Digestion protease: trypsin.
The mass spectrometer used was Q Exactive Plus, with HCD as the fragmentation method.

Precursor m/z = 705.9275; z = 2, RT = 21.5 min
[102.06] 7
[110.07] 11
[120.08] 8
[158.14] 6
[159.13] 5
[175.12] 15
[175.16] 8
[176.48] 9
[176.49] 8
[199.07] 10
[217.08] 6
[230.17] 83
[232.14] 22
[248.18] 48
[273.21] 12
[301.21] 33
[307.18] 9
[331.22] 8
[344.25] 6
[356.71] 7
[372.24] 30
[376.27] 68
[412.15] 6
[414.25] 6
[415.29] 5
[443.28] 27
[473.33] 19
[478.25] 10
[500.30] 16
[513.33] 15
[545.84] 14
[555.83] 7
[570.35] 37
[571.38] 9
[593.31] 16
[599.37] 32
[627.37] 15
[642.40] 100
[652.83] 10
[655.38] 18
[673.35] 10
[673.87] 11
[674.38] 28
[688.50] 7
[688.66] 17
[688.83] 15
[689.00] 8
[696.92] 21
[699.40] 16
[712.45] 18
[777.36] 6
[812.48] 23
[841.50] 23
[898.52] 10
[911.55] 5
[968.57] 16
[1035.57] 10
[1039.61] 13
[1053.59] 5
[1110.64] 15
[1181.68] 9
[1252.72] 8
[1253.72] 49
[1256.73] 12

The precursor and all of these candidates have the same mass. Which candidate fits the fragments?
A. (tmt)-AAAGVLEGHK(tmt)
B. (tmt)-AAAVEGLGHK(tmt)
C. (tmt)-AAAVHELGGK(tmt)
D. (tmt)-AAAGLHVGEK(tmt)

A
The counts of b and y ions that match are 19 for A, 13 for B, 9 for C and 11 for D.

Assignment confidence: 0.99
What each peak is: Imm-E (102.06), Imm-H (110.07), cleaved tag (230.17), a1 (273.21), b1 (301.21), a2 (344.25), b2 (372.24), y1 (376.27), a3 (415.29), b3 (443.28), b4 (500.30), y2 (513.33), y9²⁺ (555.83), y3 (570.35), a5 (571.38), b5 (599.37), precursor-H2O²⁺ (696.92), y4 (699.40), b6 (712.45), y5 (812.48), b7 (841.50), b8 (898.52), y6 (911.55), y7 (968.57), b9 (1035.57), y8 (1039.61), y9 (1110.64)